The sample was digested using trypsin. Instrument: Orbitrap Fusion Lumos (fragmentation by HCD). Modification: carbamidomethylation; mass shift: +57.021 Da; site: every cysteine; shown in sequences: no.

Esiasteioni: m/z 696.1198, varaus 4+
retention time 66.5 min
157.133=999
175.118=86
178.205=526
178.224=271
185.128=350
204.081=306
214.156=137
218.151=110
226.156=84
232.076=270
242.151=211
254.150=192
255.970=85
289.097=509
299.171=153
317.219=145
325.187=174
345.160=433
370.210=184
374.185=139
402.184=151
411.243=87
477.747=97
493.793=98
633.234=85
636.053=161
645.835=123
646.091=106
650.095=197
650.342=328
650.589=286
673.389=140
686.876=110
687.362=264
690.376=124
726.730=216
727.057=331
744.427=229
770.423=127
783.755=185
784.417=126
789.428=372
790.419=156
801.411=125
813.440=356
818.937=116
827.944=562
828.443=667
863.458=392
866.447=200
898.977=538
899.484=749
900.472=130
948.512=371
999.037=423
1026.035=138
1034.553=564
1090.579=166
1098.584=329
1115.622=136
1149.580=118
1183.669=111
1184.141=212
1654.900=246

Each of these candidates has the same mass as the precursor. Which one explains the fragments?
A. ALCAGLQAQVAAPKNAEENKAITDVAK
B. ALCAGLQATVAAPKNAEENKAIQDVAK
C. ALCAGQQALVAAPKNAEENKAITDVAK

Choice B, ALCAGLQATVAAPKNAEENKAIQDVAK. Matching the b and y ions to the spectrum gives 11 for A, 19 for B and 8 for C.

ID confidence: 99%
Peak labels:
157.133	a2
185.128	b2
204.081	internal CA-CO
214.156	internal LQ-CO
218.151	y2
226.156	internal PK
232.076	internal CA
242.151	internal LQ
289.097	internal CAG
299.171	internal GLQ
317.219	y3
345.160	b3
370.210	internal AGLQ
402.184	internal LCAG
493.793	y9^2
650.095	y25^4
650.342	y25^4 M+1
650.589	y25^4 M+2
673.389	y6
744.427	y7
770.423	y22^3
789.428	y23^3
818.937	y15-H2O^2
827.944	y15^2
828.443	y15^2 M+1
863.458	y16^2
866.447	y25^3
898.977	y17^2
899.484	y17^2 M+1
948.512	y18^2
999.037	y19^2
1026.035	y20-NH3^2
1034.553	y20^2
1098.584	y21^2
1115.622	y10
1654.900	y15